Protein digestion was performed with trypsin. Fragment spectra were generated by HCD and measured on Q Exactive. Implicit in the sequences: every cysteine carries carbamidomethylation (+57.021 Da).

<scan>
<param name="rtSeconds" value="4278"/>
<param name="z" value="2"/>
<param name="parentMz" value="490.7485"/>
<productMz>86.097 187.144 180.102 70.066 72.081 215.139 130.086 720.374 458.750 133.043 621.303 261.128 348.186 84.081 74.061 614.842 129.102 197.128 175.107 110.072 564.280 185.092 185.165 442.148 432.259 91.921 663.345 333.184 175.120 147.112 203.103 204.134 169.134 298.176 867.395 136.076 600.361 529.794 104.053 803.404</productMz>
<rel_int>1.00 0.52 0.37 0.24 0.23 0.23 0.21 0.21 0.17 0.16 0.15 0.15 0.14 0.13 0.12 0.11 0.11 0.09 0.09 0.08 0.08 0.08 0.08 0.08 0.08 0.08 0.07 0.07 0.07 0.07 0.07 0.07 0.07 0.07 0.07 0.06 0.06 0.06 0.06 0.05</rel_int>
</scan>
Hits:
1) IM(ox)VCLSGGK	0.99
Elemental formula: C40H73N11O13S2
Calculated mass: 979.4831 Da
Explained intensity: 52%
Bonds covered: 6 of 8
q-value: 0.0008
Order taken from the database: C4-L5, S6-G7
Assignments: 72.081 is immonium V, 84.081 is immonium K-NH3, 86.097 is immonium L/I, 104.053 is immonium M, 129.102 is y1-H2O, 130.086 is y1-NH3, 133.043 is immonium C(cam), 147.112 is y1, 197.128 is b2-CH4SO, 204.134 is y2, 261.128 is b2, 348.186 is y4, 458.750 is precursor-CH4SO^2+, 621.303 is y6, 720.374 is y7, 803.404 is y8-CH4SO, 867.395 is y8